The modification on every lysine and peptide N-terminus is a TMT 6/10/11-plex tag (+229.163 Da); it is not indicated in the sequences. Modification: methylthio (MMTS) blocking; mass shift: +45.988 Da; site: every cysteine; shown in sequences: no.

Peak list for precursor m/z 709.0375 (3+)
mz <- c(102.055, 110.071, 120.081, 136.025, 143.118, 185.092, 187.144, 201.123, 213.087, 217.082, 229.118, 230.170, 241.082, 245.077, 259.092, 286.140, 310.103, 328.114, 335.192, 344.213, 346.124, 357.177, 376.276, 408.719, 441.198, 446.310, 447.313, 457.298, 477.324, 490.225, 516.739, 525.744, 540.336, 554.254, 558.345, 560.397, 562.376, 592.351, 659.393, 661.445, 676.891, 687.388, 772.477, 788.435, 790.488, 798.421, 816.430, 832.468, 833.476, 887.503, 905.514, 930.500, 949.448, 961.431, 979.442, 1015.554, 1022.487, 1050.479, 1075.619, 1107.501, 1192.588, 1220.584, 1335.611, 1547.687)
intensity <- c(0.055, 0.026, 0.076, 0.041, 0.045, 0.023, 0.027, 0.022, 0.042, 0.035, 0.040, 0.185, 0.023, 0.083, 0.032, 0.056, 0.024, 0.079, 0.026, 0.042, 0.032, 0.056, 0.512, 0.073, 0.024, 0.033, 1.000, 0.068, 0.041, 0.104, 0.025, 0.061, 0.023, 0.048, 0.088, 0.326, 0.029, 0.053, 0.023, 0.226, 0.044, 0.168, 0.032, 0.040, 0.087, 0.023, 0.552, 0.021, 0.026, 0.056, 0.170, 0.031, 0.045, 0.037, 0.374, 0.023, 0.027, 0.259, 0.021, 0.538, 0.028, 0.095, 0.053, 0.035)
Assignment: NLTEEM[Dioxidation]AGLDETIAK, probability 0.90
Molecular formula: C84[13C]8H155N19[15N]2O33S | Share of listed intensity explained: 63% | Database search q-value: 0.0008 | Observed mass: 2124.091 Da
Ion assignments:
102.055	Imm-E
201.123	internal LD-CO
217.082	internal DE-CO
229.118	internal LD
230.170	tag ion
241.082	internal EE-H2O
245.077	internal DE
259.092	internal EE
286.140	internal GLD
328.114	internal DET-H2O
344.213	b1
346.124	internal DET
357.177	internal AGLD
376.276	y1
447.313	y2
457.298	b2
540.336	b3-H2O
558.345	b3
560.397	y3
659.393	a4
661.445	y4
687.388	b4
772.477	y5-H2O
788.435	a5
790.488	y5
798.421	b5-H2O
816.430	b5
887.503	y6-H2O
905.514	y6
1075.619	y8

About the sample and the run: Organism of origin: Mus musculus. Conditions of this sample: strain: C57BL/6J; material: quadriceps muscle; extract: TiO2 phosphopeptide enrichment (acetyl-lysine flow-through); sex: male; mixed groups: young, aged, aged + Corylin, pooled reference. Enzyme used for proteolysis: trypsin. The peptides were measured on Orbitrap Fusion Lumos.